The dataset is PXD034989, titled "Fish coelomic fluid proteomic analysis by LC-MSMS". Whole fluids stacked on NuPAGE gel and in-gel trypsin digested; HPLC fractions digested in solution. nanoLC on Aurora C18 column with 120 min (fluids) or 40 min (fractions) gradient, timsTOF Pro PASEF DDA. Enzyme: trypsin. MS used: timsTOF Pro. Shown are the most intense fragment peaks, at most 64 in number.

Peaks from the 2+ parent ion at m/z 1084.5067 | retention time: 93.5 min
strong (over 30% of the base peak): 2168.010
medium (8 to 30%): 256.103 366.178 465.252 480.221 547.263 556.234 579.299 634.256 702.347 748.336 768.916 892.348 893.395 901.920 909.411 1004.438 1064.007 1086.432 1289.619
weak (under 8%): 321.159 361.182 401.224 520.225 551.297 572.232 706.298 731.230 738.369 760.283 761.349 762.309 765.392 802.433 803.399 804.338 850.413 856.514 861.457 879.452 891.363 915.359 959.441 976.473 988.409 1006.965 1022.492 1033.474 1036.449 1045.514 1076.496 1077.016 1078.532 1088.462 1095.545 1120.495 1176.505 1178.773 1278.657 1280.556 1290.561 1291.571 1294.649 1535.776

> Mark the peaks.
y5 634.256
y6 762.309
y7 891.363
y8 1004.438
y10 1176.505
y11 1290.561
y15++ 901.920
b3 366.178
b4 465.252
b5 579.299
y15-NH3++ 893.395
b6-NH3 748.336
a5 551.297
precursor 2168.010
y11 isotope 1291.571

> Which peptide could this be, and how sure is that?
FAFVNWINTALEQDPDC[+57.0215]K [99%]